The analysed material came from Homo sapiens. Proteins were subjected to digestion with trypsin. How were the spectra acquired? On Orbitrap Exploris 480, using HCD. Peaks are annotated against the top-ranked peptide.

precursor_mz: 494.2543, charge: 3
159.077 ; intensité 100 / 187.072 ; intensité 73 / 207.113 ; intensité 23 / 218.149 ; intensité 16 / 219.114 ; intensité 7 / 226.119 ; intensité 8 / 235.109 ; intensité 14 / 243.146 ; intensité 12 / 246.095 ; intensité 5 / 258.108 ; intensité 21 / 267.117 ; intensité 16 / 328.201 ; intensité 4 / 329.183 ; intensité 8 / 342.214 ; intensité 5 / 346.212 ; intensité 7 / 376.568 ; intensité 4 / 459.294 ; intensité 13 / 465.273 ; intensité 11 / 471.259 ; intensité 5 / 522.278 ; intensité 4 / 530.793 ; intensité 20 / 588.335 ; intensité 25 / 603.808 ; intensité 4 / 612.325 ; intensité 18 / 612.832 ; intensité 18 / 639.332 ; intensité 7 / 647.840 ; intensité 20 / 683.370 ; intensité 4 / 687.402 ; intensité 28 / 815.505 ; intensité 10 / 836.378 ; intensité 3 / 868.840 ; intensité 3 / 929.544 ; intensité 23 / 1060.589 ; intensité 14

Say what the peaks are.
y2 = 218.149 | y3 = 346.212 | y4 = 459.294 | y5 = 588.335 | y6 = 687.402 | y7 = 815.505 | y8 = 929.544 | y8^2+ = 465.273 | y9 = 1060.589 | y9^2+ = 530.793 | y10^2+ = 612.325 | y11^2+ = 647.840 | y12^2+ = 683.370 | b2 = 187.072 | b3 = 258.108 | y3-NH3 = 329.183 | y9-NH3^2+ = 522.278 | y10-NH3^2+ = 603.808 | y11-NH3^2+ = 639.332 | a2 = 159.077 | internal AY-CO = 207.113 | internal AY = 235.109 | internal NK = 243.146 | internal NKV = 342.214 | internal NKVE = 471.259 | y10^2+ isotope = 612.832

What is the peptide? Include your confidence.
  DAAYMNKVELQAK (prob. 0.99)

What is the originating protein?
Keratin, type II cytoskeletal 6A (KRT6A, P02538), residues 275 to 287; number of other genes with the same peptide: 3.

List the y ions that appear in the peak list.
y2, y3, y4, y5, y6, y7, y8, y9, y10, y11 and y12.

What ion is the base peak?
m/z 159.077 = a2; the first 2 residues (DA), charge 1+, minus CO.

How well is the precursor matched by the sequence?
Theoretical m/z = 494.2537, thus error = +1.3 ppm.